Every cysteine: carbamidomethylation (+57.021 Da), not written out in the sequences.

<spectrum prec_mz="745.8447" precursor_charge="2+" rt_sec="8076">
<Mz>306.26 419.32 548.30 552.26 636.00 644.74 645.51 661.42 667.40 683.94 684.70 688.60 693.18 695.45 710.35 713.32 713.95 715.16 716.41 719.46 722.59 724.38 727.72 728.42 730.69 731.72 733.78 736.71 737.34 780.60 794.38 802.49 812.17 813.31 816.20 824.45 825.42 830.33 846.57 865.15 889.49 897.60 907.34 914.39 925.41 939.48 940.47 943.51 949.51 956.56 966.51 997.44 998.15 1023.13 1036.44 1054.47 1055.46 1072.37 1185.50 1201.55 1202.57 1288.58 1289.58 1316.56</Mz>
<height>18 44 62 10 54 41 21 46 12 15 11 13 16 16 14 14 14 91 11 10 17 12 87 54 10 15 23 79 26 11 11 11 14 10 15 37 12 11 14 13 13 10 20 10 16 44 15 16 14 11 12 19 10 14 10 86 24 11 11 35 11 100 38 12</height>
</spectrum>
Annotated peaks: y2 +MR at 306.26, y3 +L at 419.32, y4 +E at 548.30, y5 +L at 661.42, y6 +Y at 824.45, y7 +D at 939.48, y8 +D at 1054.47, y9 +F at 1201.55, y10 +S at 1288.58, y10++ at 644.74, y11++ +T at 695.45, b5 at 552.26, b6 +D at 667.40, b7 +Y at 830.33, b8 +L at 943.51, b9 +E at 1072.37, b10 +L at 1185.50, b11 +M at 1316.56, b8-H2O at 925.41, p-H2O++ at 736.71, y6 13C at 825.42, y7 13C at 940.47, y8 13C at 1055.46, y9 13C at 1202.57, y10 13C at 1289.58
Shortlist:
1) TTSFDDYLELMR 99%
Mods: none; Molecular formula: C65H99N15O23S; Monoisotopic mass: 1489.6759 Da; Matched intensity: 51%; Backbone bonds with an ion: 11 of 11; Neutral mass: 1489.675 Da; Order not fixed by the main ion series: none

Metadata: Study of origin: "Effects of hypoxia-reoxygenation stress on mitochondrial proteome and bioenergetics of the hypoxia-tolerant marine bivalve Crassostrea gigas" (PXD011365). Organism: Magallana gigas. Recorded for this sample: material: gill mitochondria; extract: phosphoprotein-enriched mitochondrial proteins. Digestion: trypsin. For these spectra the fragmentation method was CID. MS2 resolution: low (0.5 m/z tolerance).